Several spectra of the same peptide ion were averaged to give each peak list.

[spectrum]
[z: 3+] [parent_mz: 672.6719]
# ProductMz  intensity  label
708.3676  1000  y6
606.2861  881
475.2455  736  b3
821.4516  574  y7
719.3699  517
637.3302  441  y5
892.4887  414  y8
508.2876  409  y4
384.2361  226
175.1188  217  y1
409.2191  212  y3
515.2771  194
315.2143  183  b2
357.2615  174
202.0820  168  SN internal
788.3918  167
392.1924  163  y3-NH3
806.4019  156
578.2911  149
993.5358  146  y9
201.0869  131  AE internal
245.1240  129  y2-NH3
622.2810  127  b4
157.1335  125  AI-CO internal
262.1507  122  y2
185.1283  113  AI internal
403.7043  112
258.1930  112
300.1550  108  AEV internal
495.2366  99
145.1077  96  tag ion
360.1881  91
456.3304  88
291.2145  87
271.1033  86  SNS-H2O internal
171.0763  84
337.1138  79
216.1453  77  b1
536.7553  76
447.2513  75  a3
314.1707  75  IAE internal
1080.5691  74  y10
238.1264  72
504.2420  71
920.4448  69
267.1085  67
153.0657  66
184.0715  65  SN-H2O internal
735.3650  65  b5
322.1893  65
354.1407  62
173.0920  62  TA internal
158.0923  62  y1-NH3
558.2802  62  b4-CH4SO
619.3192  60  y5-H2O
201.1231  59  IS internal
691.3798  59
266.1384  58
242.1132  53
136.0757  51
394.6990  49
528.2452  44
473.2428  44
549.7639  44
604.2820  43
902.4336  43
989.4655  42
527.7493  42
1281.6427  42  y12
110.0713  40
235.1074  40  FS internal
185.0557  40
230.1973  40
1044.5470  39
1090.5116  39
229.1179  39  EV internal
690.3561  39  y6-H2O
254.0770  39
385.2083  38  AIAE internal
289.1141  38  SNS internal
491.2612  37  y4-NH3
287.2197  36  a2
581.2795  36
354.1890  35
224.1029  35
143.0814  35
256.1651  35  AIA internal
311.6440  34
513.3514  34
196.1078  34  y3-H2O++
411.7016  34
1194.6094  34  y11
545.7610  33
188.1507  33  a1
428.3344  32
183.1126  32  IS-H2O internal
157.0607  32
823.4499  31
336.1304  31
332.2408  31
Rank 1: [iTRAQ4plex]-AVC[Carbamidomethyl]M[Oxidation]ISNSTAIAEVFSR [confident]
Mods: an iTRAQ 4-plex tag on the N-terminus, carbamidomethylation on C3 and oxidation on M4; Formula: C82[13C]3H142N23[15N]O28S2; Explained intensity: 58%; Bonds covered: 16 of 16

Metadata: The sample originates from Plasmodium falciparum. These are HCD spectra.